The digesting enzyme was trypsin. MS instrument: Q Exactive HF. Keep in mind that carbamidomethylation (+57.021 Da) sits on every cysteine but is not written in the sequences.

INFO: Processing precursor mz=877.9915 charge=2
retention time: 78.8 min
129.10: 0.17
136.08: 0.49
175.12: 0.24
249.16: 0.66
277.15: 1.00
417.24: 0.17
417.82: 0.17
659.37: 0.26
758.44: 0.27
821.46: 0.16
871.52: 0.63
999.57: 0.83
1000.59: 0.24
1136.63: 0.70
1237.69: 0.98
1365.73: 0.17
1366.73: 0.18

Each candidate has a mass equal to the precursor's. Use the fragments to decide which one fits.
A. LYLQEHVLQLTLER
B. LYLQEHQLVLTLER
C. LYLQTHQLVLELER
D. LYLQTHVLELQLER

C, peptide LYLQTHQLVLELER.

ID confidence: very strong
Fragment annotation: imm. Y 136.08; y1 175.12; a2 249.16; b2 277.15; y3 417.24; y5 659.37; y6 758.44; y13 2+ 821.46; y7 871.52; y8 999.57; y9 1136.63; y10 1237.69; y11 1365.73; y11 iso1 1366.73